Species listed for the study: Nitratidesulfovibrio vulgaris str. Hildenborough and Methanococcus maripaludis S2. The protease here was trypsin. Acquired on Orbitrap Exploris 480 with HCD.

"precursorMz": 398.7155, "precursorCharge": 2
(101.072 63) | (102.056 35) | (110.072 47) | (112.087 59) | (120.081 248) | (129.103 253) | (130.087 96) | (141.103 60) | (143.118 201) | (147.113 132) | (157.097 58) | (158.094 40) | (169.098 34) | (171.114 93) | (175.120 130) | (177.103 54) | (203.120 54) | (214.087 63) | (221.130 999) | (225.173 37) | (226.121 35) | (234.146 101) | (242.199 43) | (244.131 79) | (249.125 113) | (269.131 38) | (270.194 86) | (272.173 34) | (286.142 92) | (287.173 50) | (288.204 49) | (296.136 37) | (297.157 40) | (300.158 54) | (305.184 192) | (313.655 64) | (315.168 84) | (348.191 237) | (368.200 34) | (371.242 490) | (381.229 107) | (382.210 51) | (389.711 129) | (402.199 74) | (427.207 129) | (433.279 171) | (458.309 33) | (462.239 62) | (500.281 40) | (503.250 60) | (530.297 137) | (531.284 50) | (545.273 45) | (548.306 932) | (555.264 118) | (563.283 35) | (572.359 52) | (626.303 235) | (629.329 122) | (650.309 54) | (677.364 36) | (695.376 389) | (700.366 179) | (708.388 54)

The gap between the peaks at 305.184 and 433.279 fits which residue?
The observed gap, 128.095, agrees with the residue mass of lysine (K), 128.095.

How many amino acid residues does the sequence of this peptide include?
7 amino acid residues.

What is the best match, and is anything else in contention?
TFDKASK (prob. 99%)

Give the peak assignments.
221.13 -> a(2) | 548.31 -> y(5) | 695.38 -> y(6) | 129.10 -> y(1)-H2O | 120.08 -> immonium F | 348.19 -> y(6)²⁺ | 305.18 -> y(3) | 433.28 -> y(4) | 530.30 -> y(5)-H2O | 147.11 -> y(1) | 389.71 -> precursor-H2O²⁺ | 249.13 -> b(2) | 234.15 -> y(2) | 130.09 -> y(1)-NH3 | 315.17 -> internal DKA | 244.13 -> internal DK | 402.20 -> internal DKAS | 462.24 -> internal FDKA | 287.17 -> y(3)-H2O | 531.28 -> y(5)-NH3 | 545.27 -> b(5)-H2O | 677.36 -> y(6)-H2O | 563.28 -> b(5)

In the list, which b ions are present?
b2 and b5.

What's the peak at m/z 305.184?
m/z 305.184 is due to y(3), that is, the last 3 residues (ASK), charge 1+.